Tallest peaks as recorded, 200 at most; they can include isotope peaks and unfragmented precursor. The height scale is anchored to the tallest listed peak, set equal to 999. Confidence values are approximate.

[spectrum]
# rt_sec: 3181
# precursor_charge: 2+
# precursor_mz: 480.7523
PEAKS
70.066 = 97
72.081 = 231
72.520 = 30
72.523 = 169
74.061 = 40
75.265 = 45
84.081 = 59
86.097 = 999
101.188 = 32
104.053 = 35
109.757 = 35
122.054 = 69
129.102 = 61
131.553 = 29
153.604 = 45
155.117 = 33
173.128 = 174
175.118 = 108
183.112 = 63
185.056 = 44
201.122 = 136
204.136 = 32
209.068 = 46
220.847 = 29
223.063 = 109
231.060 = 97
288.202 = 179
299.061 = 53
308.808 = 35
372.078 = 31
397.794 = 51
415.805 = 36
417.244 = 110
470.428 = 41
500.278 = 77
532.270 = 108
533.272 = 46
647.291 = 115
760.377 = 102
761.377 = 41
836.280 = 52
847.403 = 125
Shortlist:
1. LSLDDIER (confident, 99%)
Molecular formula: C40H69N11O16
Theoretical neutral mass: 959.4924 Da
Precursor mass error: -2.4 ppm
Intensity explained: 55%
Protein: Transcriptional regulatory protein ZraR (zraR, A0A0K2GBJ1)
Protein positions: 401-408
Taxon: Nitrospira moscoviensis
Residues whose order the peaks leave open: I6-E7
Peak annotations: L/I immonium (86.097); a2 (173.128); b2 (201.122); y7 (847.403); y5 (647.291); y3 (417.244); y1 (175.118); y4 (532.270); y6 (760.377); int DD (231.060); b2-H2O (183.112); y4 isotope (533.272); y6 isotope (761.377)

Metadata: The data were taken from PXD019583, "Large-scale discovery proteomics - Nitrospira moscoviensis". Organism of origin: Nitrospira moscoviensis. The sample: run type: fraction series; strain: M-1; genome: NZ_CP011801.1; material: cells; medium: NOB mineral salts medium with nitrite; setting: membrane bioreactor, steady state; extract: soluble protein fraction, high pH reversed-phase fractionated; fraction: high pH fraction 2. Proteins were digested with trypsin. Acquisition was done on Q Exactive.